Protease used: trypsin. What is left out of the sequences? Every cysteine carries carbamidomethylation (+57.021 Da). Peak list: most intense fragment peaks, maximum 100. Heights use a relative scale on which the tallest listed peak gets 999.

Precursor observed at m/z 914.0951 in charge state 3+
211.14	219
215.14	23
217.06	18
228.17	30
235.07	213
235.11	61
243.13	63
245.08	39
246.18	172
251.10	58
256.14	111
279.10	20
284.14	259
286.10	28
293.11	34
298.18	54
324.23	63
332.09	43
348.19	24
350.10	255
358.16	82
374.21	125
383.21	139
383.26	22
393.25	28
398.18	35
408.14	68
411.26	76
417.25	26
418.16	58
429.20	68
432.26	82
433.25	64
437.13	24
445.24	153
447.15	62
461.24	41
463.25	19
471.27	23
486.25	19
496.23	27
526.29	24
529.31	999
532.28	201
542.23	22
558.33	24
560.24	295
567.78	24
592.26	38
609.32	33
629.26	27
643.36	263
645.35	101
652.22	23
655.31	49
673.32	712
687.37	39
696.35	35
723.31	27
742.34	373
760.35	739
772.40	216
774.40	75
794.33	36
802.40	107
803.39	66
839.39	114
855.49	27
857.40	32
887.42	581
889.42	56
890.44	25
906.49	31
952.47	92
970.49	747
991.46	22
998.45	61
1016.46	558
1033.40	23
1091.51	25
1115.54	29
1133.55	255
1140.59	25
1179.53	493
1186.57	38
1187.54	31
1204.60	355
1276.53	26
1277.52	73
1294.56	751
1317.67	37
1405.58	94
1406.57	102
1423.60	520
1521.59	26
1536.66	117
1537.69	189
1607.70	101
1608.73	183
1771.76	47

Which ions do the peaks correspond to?
y2: 246.18
y3: 432.26
y4: 529.31
y5: 643.36
y6: 772.40
y7: 887.42
y8: 1016.46
y9: 1179.53
y10: 1294.56
y11: 1423.60
y12: 1536.66
b2: 235.07
b3: 350.10
b4: 447.15
b5: 560.24
b6: 673.32
b7: 760.35
b8: 857.40
b9: 970.49
b10: 1133.55
b11: 1204.60
b12: 1317.67
y2-H2O: 228.17
y8-H2O: 998.45
y10-H2O: 1276.53
y10-NH3: 1277.52
y11-H2O: 1405.58
y11-NH3: 1406.57
b2-H2O: 217.06
b3-CH4SO: 286.10
b3-H2O: 332.09
b5-H2O: 542.23
b6-CH4SO: 609.32
b6-H2O: 655.31
b7-CH4SO: 696.35
b7-H2O: 742.34
b8-H2O: 839.39
b9-CH4SO: 906.49
b9-H2O: 952.47
b10-H2O: 1115.54
b11-CH4SO: 1140.59
b11-H2O: 1186.57
internal PL: 211.14
internal LE-CO: 215.14
internal YA: 235.11
internal LE: 243.13
internal ED: 245.08
internal DY-CO: 251.10
internal PW-CO: 256.14
internal DY: 279.10
internal PW: 284.14
internal YE: 293.11
internal LSP: 298.18
internal PLL: 324.23
internal LYA: 348.19
internal LED: 358.16
internal PLY: 374.21
internal PWV: 383.21
internal NPW: 398.18
internal EDY: 408.14
internal PLLS: 411.26
internal PLYA: 445.24
internal SPLY: 461.24
internal PLYAL: 558.33
internal PLYALE: 687.37

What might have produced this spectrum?
M[Oxidation]SDPLLSPLYALEDYEDENPWVK
Match confidence: 99%

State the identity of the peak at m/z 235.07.
That peak, m/z 235.07, is b2: the first 2 residues (MS), charge 1+.